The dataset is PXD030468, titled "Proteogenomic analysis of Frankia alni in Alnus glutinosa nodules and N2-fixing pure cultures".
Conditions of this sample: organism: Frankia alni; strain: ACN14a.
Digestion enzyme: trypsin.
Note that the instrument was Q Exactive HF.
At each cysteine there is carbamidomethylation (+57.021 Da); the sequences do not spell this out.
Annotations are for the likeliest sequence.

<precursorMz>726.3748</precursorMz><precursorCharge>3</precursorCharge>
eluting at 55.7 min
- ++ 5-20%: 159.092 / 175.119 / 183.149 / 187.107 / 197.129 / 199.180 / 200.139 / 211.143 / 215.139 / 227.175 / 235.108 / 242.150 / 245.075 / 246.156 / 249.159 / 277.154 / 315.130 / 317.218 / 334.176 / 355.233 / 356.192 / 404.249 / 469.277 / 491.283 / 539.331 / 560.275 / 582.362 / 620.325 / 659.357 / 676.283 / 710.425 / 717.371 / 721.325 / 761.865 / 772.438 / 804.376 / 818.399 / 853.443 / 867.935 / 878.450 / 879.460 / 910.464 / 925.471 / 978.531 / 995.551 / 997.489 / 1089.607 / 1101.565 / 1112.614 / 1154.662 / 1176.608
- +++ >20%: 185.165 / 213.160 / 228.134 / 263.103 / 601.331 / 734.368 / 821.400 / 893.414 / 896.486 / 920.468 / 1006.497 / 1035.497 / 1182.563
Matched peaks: none
First choice: no reliable match
Observed mass: 2176.103 Da